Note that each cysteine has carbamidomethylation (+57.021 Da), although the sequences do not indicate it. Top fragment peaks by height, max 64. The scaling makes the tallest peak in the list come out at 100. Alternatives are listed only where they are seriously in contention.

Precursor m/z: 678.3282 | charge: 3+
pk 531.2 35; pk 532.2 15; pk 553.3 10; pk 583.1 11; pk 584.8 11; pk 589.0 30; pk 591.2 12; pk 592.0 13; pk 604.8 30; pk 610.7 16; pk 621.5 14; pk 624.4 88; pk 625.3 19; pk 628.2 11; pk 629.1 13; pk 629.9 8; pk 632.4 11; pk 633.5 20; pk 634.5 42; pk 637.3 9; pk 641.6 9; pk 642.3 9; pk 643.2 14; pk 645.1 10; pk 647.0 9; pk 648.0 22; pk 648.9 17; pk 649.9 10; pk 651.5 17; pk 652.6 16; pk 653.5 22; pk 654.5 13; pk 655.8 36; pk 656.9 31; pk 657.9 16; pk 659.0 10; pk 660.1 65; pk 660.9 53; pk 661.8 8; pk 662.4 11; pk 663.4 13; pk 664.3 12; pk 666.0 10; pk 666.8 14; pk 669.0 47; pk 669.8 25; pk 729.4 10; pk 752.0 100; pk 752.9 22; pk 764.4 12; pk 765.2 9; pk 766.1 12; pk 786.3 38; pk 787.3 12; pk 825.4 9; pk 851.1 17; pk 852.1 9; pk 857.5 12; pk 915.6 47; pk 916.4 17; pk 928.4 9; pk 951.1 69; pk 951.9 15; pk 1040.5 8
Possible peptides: {"HSNPRAEAELAAGPTPTEAN": "very high"}
Modified residues: none
Formula: C84H133N27O32
Precursor error: +0.9 ppm
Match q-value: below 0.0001
From protein: Raftlin (Rftn1, Q6A0D4)
Organism: Mus musculus
Order taken from the database: H1-A6, E7-L10, P16-T17
Labelled peaks:
752.0,b15++
624.4,b12++
951.1,b19++
915.6,b18++
634.5,b19+++
786.3,y8
531.2,y5
589.0,b11++
851.1,b17++
532.2,y5 isotope
663.4,b6
787.3,y8 isotope
857.5,y9
632.4,y6
553.3,b10++
729.4,y7
928.4,y10

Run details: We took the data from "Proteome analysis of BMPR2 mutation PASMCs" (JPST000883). The sample was sourced from Mus musculus. Sample conditions: material: pulmonary artery smooth muscle cells; treatment: hypoxia. Digestion: trypsin. Mass spectrometer: Orbitrap Fusion ETD. MS2 resolution: low (0.5 m/z tolerance).